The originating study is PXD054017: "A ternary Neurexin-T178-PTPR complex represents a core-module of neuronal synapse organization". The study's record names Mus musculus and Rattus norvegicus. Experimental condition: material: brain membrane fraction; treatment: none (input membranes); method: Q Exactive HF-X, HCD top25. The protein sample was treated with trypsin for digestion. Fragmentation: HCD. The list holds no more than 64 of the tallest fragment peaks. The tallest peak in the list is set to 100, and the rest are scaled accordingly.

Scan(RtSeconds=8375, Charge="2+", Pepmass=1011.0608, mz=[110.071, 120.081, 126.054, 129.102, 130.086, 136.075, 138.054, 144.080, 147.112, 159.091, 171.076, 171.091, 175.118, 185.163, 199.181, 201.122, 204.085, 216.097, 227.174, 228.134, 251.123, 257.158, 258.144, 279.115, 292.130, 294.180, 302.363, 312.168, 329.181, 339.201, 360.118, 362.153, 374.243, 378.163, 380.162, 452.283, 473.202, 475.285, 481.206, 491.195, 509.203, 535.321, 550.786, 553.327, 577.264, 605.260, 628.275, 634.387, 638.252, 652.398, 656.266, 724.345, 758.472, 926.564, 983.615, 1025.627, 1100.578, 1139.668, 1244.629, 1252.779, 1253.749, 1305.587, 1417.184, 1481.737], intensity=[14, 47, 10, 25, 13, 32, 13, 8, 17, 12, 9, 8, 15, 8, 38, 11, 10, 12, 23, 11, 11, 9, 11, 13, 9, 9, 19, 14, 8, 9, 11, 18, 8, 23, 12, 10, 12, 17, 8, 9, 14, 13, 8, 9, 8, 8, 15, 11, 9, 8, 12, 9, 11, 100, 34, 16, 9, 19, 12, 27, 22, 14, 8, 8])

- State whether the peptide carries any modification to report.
  Modifications to report: none.

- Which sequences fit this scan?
  1. MFTEFILNVPAGLLTVQK 99%

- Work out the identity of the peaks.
  y1 at 147.11, y3 at 374.24, y4 at 475.29, y7 at 758.47, y9 at 926.56, y10 at 1025.63, y11 at 1139.67, b2 at 279.12, b3 at 380.16, b4 at 509.20, b5 at 656.27, y1-H2O at 129.10, y1-NH3 at 130.09, y2-H2O at 257.16, y2-NH3 at 258.14, b3-H2O at 362.15, b4-H2O at 491.20, b5-H2O at 638.25, a2 at 251.12, a4 at 481.21, a5 at 628.28, int(TVQ) at 329.18, int(PAGL) at 339.20, int(FTE) at 378.16, int(PAGLL) at 452.28, int(PAGLLT) at 553.33, immonium F at 120.08